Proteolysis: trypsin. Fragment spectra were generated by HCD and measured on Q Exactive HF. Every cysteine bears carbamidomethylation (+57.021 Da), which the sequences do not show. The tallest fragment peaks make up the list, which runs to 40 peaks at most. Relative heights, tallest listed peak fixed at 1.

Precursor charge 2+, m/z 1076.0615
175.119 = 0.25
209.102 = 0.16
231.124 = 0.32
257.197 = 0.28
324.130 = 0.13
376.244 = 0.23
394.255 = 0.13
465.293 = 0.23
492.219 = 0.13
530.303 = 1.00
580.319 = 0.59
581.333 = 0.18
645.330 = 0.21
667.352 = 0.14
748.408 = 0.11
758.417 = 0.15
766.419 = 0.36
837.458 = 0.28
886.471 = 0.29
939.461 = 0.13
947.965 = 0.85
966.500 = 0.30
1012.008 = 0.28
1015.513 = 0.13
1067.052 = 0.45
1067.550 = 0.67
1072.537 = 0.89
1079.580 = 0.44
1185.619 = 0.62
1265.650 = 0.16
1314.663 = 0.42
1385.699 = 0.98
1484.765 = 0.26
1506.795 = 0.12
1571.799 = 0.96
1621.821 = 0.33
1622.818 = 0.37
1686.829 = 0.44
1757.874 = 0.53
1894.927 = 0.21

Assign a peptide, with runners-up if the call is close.
KKHADSVAELGEQIDNLQR 0.99

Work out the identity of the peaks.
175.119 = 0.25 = y1
209.102 = 0.16 = int HA
231.124 = 0.32 = ?
257.197 = 0.28 = b2
324.130 = 0.13 = int HAD
376.244 = 0.23 = b3-H2O
394.255 = 0.13 = b3
465.293 = 0.23 = b4
492.219 = 0.13 = ?
530.303 = 1.00 = y4
580.319 = 0.59 = b5
581.333 = 0.18 = ?
645.330 = 0.21 = y5
667.352 = 0.14 = b6
748.408 = 0.11 = b7-H2O
758.417 = 0.15 = y6
766.419 = 0.36 = b7
837.458 = 0.28 = b8
886.471 = 0.29 = y7
939.461 = 0.13 = ?
947.965 = 0.85 = y17 2+
966.500 = 0.30 = b9
1012.008 = 0.28 = y18 2+
1015.513 = 0.13 = y8
1067.052 = 0.45 = precursor-H2O 2+
1067.550 = 0.67 = precursor-NH3 2+
1072.537 = 0.89 = y9
1079.580 = 0.44 = b10
1185.619 = 0.62 = y10
1265.650 = 0.16 = b12
1314.663 = 0.42 = y11
1385.699 = 0.98 = y12
1484.765 = 0.26 = y13
1506.795 = 0.12 = b14
1571.799 = 0.96 = y14
1621.821 = 0.33 = b15
1622.818 = 0.37 = b15 M+1
1686.829 = 0.44 = y15
1757.874 = 0.53 = y16
1894.927 = 0.21 = y17

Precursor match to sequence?
Theory gives m/z 1076.0613; the error is then +0.2 ppm.

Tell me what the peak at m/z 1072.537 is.
At m/z 1072.537 the ion is y9, which denotes the last 9 residues (GEQIDNLQR), charge 1+.